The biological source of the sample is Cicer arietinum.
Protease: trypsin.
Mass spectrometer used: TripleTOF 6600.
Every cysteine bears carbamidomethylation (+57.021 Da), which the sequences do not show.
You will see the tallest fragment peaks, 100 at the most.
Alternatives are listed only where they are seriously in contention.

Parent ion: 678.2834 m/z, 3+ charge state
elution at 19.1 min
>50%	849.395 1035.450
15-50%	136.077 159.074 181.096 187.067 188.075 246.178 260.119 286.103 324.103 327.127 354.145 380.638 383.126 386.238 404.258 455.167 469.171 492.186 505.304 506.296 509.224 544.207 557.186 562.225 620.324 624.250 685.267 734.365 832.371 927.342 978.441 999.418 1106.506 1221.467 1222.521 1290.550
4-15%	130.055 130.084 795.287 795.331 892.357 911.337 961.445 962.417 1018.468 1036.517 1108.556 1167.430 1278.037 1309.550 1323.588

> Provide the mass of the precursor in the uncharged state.
The value is 2031.828 Da, the product of (m/z − 1.00728) and 3.

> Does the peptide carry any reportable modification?
The answer is no.

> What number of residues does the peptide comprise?
Number of residues: 19.

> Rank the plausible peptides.
  YCVSNTSDAGEDNDTGTVK, high

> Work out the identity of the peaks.
mz,ion
130.084,y1-NH3
136.077,imm(Y)
246.178,y2
324.103,b2
386.238,y4-H2O
404.258,y4
492.186,b4-H2O
505.304,y5
509.224,y10-H2O++
620.324,y6
624.250,b5
734.365,y7
795.287,b7-NH3
832.371,y8-NH3
849.395,y8
927.342,b8
978.441,y9
1035.450,y10
1106.506,y11
1167.430,b11-NH3
1290.550,y13-H2O

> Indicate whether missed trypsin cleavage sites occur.
No.